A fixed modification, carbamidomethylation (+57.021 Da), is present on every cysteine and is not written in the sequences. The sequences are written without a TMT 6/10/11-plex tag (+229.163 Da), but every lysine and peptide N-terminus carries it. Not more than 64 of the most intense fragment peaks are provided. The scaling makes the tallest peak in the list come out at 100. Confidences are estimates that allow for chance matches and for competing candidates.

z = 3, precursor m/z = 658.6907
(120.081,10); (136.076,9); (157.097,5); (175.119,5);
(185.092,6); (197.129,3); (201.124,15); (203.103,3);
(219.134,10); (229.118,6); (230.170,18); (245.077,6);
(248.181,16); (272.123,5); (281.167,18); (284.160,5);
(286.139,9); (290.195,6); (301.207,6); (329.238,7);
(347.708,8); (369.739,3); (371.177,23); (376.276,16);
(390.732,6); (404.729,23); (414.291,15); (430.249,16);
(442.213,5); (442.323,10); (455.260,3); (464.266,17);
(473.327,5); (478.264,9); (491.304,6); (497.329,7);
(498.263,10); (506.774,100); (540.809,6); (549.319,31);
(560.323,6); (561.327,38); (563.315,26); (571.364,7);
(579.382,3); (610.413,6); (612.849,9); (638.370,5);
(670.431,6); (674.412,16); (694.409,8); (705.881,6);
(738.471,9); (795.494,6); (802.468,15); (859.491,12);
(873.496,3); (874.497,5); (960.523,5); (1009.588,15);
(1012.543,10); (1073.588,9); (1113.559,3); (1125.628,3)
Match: VIHDNFGIVEGLMTTV [almost certain]
PTMs: only the fixed ones | Chemical formula: C86[13C]4H145N20[15N]O26S | Monoisotopic mass: 1973.0495 Da | Error: +0.4 ppm | Share of listed intensity explained: 42% | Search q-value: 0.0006 | Protein match: Glyceraldehyde-3-phosphate dehydrogenase (GAPDH, P04406) | Taxon: Homo sapiens | Order not shown by the fragments: E10-G11, L12-T14, T15-V16
Fragment annotation:
m/z 219.13: y2
m/z 329.24: b1
m/z 442.32: b2
m/z 579.38: b3
m/z 290.20: b3(2+)
m/z 694.41: b4
m/z 347.71: b4(2+)
m/z 404.73: b5(2+)
m/z 478.26: b6(2+)
m/z 1012.54: b7
m/z 506.77: b7(2+)
m/z 1125.63: b8
m/z 563.32: b8(2+)
m/z 612.85: b9(2+)
m/z 705.88: b11(2+)
m/z 201.12: y2-H2O
m/z 498.26: b7-NH3(2+)
m/z 286.14: VEG internal
m/z 120.08: F immonium
m/z 230.17: intact tag

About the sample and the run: The specimen is from Homo sapiens. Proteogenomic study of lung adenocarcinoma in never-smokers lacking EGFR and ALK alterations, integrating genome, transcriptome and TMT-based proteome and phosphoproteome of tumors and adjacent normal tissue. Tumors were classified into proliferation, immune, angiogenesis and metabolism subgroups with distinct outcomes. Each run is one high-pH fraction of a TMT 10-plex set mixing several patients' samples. Sample conditions: material: lung tissue; clinical group: never-smoker lung adenocarcinoma without EGFR or ALK alteration; extract: tryptic peptides, high-pH reversed-phase fraction, global proteome; fraction: 3. Proteins were proteolysed with trypsin. Instrument: Q Exactive, HCD.